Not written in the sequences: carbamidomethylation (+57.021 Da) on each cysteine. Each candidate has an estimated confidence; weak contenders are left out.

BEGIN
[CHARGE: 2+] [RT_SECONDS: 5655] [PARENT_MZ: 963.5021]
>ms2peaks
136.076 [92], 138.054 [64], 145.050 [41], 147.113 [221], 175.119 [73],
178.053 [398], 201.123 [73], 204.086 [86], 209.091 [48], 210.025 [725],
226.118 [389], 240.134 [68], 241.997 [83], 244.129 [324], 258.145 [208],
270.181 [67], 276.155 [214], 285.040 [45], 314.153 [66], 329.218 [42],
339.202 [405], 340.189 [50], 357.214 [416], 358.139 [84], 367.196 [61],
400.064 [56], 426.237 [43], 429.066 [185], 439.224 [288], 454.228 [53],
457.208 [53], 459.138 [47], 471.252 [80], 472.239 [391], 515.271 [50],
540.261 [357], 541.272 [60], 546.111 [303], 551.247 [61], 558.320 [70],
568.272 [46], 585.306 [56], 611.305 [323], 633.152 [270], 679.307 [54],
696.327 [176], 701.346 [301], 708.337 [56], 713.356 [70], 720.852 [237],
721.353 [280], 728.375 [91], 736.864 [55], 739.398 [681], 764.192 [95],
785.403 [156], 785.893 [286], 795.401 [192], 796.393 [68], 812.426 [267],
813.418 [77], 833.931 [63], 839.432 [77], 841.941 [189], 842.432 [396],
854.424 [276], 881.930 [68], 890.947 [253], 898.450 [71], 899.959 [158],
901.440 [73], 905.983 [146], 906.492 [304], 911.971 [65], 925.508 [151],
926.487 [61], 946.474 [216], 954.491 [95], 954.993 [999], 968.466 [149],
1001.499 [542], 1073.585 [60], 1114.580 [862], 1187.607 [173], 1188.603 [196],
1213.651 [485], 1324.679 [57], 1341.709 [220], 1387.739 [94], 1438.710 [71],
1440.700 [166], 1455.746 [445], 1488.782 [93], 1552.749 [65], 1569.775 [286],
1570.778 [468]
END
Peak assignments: 147.113 y1 +K, 276.155 y2 +E, 439.224 y3 +Y, 540.261 y4 +T, 611.305 y5 +A, 739.398 y6 +K, 854.424 y7 +D, 1001.499 y8 +F, 1114.580 y9 +L, 1213.651 y10 +V, 1341.709 y11 +Q, 1455.746 y12 +N, 728.375 y12²⁺, 1569.775 y13 +N, 785.403 y13²⁺, 841.941 y14²⁺ +L, 905.983 y15²⁺ +K, 244.129 b2 +DK, 357.214 b3 +L, 471.252 b4 +N, 585.306 b5 +N, 713.356 b6 +Q, 812.426 b7 +V, 925.508 b8 +L, 1187.607 b10 +FD, 258.145 y2-H2O, 1324.679 y11-NH3, 1438.710 y12-NH3, 1552.749 y13-NH3, 226.118 b2-H2O, 339.202 b3-H2O, 340.189 b3-NH3, 454.228 b4-NH3, 568.272 b5-NH3, 696.327 b6-NH3, 795.401 b7-NH3, 881.930 b15-NH3²⁺, 329.218 a3, 954.491 parent-H2O²⁺, 954.993 parent-NH3²⁺, 136.076 imm(Y), 906.492 y15²⁺ 13C, 1188.603 b10 13C, 1570.778 y13 13C
Best candidate: DKLNNQVLFDKATYEK
Estimated probability: 0.99
Modified residues: none
Formula: C86H136N22O28
Theoretical neutral mass: 1924.9894 Da
Error: +0.1 ppm
Species: Drosophila melanogaster
Residues the ladder does not order: none

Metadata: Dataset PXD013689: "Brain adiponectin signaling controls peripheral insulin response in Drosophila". The sample was taken from Drosophila melanogaster. The digestion used trypsin. The experiment used Q Exactive as its mass spectrometer.